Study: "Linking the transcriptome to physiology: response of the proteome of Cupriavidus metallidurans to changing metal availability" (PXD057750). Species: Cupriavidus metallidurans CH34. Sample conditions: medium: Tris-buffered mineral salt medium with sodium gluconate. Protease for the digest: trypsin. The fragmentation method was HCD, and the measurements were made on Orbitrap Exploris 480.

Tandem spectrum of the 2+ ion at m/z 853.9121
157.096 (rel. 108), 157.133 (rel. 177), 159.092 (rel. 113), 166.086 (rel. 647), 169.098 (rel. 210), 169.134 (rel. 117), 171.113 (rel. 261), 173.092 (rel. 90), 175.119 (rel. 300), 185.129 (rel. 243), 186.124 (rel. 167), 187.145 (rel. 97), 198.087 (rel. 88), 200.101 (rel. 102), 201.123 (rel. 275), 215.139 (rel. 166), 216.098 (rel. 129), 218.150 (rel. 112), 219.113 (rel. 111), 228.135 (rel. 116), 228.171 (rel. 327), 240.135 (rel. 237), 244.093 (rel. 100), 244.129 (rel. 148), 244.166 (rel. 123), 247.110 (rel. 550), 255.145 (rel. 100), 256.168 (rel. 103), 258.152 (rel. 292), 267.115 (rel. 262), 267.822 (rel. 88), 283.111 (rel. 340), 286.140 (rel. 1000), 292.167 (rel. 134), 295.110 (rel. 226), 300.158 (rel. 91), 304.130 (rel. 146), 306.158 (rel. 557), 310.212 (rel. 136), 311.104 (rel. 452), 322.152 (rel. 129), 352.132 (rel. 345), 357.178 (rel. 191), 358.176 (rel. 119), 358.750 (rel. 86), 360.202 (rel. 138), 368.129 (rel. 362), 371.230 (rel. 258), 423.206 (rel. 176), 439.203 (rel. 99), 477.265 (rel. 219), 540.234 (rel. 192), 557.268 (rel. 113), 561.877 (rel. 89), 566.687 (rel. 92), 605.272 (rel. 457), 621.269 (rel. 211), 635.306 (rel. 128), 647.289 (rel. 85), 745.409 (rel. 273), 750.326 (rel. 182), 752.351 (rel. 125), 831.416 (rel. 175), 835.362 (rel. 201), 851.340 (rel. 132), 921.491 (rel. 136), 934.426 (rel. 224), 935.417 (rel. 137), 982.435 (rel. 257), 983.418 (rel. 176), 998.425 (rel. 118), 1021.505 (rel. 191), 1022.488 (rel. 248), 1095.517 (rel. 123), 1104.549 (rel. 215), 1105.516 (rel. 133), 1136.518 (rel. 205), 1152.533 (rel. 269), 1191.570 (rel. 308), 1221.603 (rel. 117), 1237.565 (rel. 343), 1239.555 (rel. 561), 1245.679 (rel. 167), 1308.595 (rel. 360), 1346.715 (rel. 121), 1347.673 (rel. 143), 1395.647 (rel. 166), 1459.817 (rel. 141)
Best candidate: LGDIATDGTLDDMIEK
Conf.: near certain, 99%
Competing matches: none
Calculated mass: 1705.8080 Da
Precursor error: +0.9 ppm
Matched intensity: 15%
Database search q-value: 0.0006
Protein match: Beta-lactamase family protein (Rmet_5786, Q1LB31)
Species: Cupriavidus metallidurans
Measured neutral mass: 1705.810 Da
Order taken from the database: L1-G2, D7-L10, D12-K16
Peaks accounted for:
- 635.306: y5
- 750.326: y6 +D
- 1136.518: y10
- 1237.565: y11 +T
- 1308.595: y12 +A
- 171.113: b2 +LG
- 286.140: b3 +D
- 371.230: y3-H2O
Probable second peptide in the scan: M(ox)YGVSGLFTEPSDMR (2+, m/z 853.38): y1 175.119, y2 306.158, b2 311.104, b3 368.129, y5 605.272, y7 835.362, y8 982.435, y9 1095.517, y10 1152.533